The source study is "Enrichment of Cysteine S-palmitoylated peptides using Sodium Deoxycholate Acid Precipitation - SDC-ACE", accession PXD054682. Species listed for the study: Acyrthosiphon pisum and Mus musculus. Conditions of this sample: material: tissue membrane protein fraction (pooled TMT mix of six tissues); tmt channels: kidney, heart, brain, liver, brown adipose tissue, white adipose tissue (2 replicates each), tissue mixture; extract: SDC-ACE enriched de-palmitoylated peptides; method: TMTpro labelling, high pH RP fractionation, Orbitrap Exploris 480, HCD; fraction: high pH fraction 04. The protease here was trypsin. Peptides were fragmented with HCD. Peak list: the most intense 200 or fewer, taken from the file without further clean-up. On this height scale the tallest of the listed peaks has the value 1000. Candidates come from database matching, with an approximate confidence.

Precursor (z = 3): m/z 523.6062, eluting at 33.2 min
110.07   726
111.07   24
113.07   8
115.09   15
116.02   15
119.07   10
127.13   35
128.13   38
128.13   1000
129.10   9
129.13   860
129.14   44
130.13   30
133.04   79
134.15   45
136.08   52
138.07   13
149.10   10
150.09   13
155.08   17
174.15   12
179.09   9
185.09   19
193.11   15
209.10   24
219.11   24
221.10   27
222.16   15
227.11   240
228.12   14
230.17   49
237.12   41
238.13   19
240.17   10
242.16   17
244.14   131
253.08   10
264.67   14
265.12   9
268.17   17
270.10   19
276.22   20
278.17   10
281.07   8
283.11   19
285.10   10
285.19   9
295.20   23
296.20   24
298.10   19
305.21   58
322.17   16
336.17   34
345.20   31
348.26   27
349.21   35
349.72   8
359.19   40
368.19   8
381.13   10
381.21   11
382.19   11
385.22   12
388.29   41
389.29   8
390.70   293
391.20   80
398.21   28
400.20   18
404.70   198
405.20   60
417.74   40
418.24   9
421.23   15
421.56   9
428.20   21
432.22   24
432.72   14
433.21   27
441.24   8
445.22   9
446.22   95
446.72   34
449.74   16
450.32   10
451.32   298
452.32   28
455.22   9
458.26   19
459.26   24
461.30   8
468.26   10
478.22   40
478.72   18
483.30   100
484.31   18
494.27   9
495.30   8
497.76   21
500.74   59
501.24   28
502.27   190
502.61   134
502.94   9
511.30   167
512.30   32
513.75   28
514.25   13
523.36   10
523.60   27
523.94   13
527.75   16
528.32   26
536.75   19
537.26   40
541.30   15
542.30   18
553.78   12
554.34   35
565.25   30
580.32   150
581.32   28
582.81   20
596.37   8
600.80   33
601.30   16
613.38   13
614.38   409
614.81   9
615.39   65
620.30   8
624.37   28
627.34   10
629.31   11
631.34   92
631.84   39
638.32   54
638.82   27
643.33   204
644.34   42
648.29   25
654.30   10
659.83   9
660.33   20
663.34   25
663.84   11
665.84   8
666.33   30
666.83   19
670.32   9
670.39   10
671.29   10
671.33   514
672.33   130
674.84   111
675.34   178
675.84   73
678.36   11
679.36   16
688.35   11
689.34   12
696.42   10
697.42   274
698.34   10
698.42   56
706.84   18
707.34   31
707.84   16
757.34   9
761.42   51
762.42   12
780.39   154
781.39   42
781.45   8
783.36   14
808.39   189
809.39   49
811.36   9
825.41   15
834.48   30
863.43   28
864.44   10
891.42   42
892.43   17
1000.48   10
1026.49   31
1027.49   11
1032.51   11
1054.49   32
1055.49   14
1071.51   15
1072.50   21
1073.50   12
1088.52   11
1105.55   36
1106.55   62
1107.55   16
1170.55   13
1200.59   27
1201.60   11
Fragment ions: 451.32 is y1 | 614.38 is y2 | 761.42 is y3 | 381.21 is y3²⁺ | 449.74 is y4²⁺ | 614.81 is y7²⁺ | 663.34 is y8²⁺ | 244.14 is b2 | 398.21 is b4 | 511.30 is b5 | 671.33 is b6 | 336.17 is b6²⁺ | 808.39 is b7 | 404.70 is b7²⁺ | 478.22 is b8²⁺ | 596.37 is y2-H2O | 697.42 is y3-CH4SO | 349.21 is y3-CH4SO²⁺ | 834.48 is y4-CH4SO | 417.74 is y4-CH4SO²⁺ | 582.81 is y7-CH4SO²⁺ | 631.34 is y8-CH4SO²⁺ | 227.11 is b2-NH3 | 494.27 is b5-NH3 | 654.30 is b6-NH3 | 891.42 is b8-CH4SO | 1054.49 is b9-CH4SO | 483.30 is a5 | 643.33 is a6 | 780.39 is a7 | 502.27 is parent-CH4SO³⁺ | 523.60 is parent³⁺ | 155.08 is PG internal | 268.17 is PGL internal | 270.10 is C(cam)H-CO internal | 285.10 is HM(ox) internal | 298.10 is C(cam)H internal | 428.20 is PGLC(cam) internal | 565.25 is PGLC(cam)H internal | 110.07 is imm(H) | 133.04 is imm(C(cam)) | 136.08 is imm(Y) | 305.21 is whole tag | 127.13 is reporter ion | 128.13 is reporter ion | 128.13 is reporter ion | 129.13 is reporter ion | 129.14 is reporter ion | 130.13 is reporter ion | 134.15 is reporter ion | 111.07 is imm(H)+i | 228.12 is b2-NH3+i | 349.72 is y3-CH4SO²⁺+i | 405.20 is b7²⁺+i | 418.24 is y4-CH4SO²⁺+i | 452.32 is y1+i | 478.72 is b8²⁺+i | 484.31 is a5+i | 502.61 is parent-CH4SO³⁺+i | 502.94 is parent-CH4SO³⁺+2i | 512.30 is b5+i | 523.94 is parent³⁺+i | 615.39 is y2+i | 631.84 is y8-CH4SO²⁺+i | 644.34 is a6+i | 663.84 is y8²⁺+i | 672.33 is b6+i | 698.42 is y3-CH4SO+i | 762.42 is y3+i | 781.39 is a7+i | 809.39 is b7+i | 892.43 is b8-CH4SO+i | 1055.49 is b9-CH4SO+i
Top candidate: SRPGLC(cam)HM(ox)YK(tmtpro)
How sure: very strong, 99%
Modified residues: carbamidomethylation on C6, oxidation on M8 and a TMTpro tag on K10; Calculated mass: 1567.7924 Da; Bond coverage: 8 of 9; Protein's organism: Mus musculus; Stretches of unproven order: S1-R2